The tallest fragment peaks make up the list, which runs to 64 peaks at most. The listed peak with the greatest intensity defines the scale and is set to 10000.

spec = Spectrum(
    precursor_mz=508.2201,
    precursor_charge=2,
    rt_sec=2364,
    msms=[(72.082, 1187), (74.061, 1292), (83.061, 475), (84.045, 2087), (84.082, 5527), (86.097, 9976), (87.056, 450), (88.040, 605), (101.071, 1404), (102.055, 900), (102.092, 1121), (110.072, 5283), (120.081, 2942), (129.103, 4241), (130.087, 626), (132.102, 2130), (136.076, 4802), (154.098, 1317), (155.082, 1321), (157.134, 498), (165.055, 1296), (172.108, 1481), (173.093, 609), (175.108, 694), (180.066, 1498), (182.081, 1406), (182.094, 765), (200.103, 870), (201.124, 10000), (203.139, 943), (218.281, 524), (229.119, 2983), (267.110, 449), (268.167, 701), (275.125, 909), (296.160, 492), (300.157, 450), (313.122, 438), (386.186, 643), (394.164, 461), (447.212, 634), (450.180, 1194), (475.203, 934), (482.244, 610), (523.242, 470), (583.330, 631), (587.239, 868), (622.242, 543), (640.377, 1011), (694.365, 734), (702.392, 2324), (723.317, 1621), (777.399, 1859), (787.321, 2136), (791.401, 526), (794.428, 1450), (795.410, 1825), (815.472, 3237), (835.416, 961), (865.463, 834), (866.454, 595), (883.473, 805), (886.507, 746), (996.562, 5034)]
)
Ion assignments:
313.122,y2 +M[Oxidation]F
450.180,y3 +H
587.239,y4 +H
787.321,y6 +AE
394.164,y6(2+)
229.119,b2 +DL
300.157,b3 +A
386.186,y3-CH4SO
523.242,y4-CH4SO
88.040,a1
201.124,a2
475.203,internal AEHH
84.045,imm E-H2O
86.097,imm L/I
102.055,imm E
110.072,imm H
120.081,imm F
Candidate: DLAEHHM[Oxidation]F [secure]
Molecular formula: C44H62N12O14S
Monoisotopic mass: 1014.4229 Da
Error: +2.7 ppm
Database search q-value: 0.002
Protein match: WD repeat-containing protein 18 (WDR18, Q9BV38)
Residues: 224-231

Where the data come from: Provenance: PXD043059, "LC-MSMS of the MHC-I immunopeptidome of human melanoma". The biological material was derived from Homo sapiens. Sample conditions: extract: MHC class I immunoprecipitated peptides. Proteolytic digestion was not part of the sample preparation. Data were collected on orbitrap.